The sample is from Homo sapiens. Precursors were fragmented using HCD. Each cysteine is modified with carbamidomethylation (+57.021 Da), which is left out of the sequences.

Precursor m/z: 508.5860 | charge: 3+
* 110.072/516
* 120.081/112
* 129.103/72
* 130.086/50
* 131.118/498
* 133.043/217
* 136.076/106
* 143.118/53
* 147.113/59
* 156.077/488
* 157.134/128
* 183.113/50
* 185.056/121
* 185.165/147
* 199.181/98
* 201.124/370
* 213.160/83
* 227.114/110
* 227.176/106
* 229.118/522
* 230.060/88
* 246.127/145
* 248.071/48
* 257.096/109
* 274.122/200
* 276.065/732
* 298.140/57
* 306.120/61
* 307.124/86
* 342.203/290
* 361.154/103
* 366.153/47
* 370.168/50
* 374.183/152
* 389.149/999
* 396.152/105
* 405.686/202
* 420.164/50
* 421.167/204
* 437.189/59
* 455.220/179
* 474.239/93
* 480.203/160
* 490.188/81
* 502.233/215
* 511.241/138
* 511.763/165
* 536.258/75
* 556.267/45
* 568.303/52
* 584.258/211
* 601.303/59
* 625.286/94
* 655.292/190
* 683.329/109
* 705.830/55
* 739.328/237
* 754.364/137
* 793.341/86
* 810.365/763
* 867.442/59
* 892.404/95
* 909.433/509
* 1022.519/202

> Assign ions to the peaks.
y1 (156.077), y2 (227.114), y3 (374.183), y4 (511.241), y5 (625.286), y6 (739.328), y6²⁺ (370.168), y7 (810.365), y7²⁺ (405.686), y8 (909.433), y8²⁺ (455.220), y9 (1022.519), y9²⁺ (511.763), y10²⁺ (568.303), y12²⁺ (705.830), b2 (274.122), b3 (389.149), b4 (502.233), y7-NH3 (793.341), y8-NH3 (892.404), a2 (246.127), a3 (361.154), a4 (474.239), int LV-CO (185.165), int LL-CO (199.181), int DL-CO (201.124), int LV (213.160), int LL (227.176), int DL (229.118), int CD-CO (248.071), int CD (276.065), int DLL (342.203), int NNH (366.153), int ANNH (437.189), immonium H (110.072), immonium F (120.081), immonium C(cam) (133.043)

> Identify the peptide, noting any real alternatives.
ICDLLVANNHFAH
Estimated probability: 0.99
Runners-up: none close